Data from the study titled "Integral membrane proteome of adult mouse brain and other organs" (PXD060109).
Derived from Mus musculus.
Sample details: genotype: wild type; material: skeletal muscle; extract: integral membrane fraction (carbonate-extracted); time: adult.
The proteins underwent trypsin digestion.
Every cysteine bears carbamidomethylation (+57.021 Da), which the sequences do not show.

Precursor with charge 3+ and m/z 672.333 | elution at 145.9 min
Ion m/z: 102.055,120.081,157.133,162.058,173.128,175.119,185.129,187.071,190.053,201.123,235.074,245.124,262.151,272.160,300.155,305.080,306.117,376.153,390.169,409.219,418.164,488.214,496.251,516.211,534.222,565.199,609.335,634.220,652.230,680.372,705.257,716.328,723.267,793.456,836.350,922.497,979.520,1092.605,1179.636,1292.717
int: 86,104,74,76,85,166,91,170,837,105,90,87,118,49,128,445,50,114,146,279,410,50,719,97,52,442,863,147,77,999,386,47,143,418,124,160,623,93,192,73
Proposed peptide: (+42.01)-M(+15.99)DLM(+15.99)SALSLGELALSFSR [high]
Formula: C86H143N21O30S2 | Residues the ladder does not order: none
Explained peaks: 102.055 [imm. E], 120.081 [imm. F], 157.133 [internal-AL-CO], 162.058 [a1], 173.128 [internal-LS-CO], 175.119 [y1], 185.129 [internal-AL], 187.071 [internal-GE], 190.053 [b1], 201.123 [internal-LS], 235.074 [internal-M(+15.99)S], 245.124 [y2-NH3], 262.151 [y2], 272.160 [internal-SAL], 300.155 [internal-LGE], 305.080 [b2], 376.153 [internal-DLM(+15.99)], 390.169 [a3], 409.219 [y3], 418.164 [b3], 496.251 [y4], 565.199 [b4], 609.335 [y5], 634.220 [b5-H2O], 652.230 [b5], 680.372 [y6], 705.257 [b6-H2O], 723.267 [b6], 793.456 [y7], 836.350 [b7], 922.497 [y8], 979.520 [y9], 1092.605 [y10], 1179.636 [y11], 1292.717 [y12]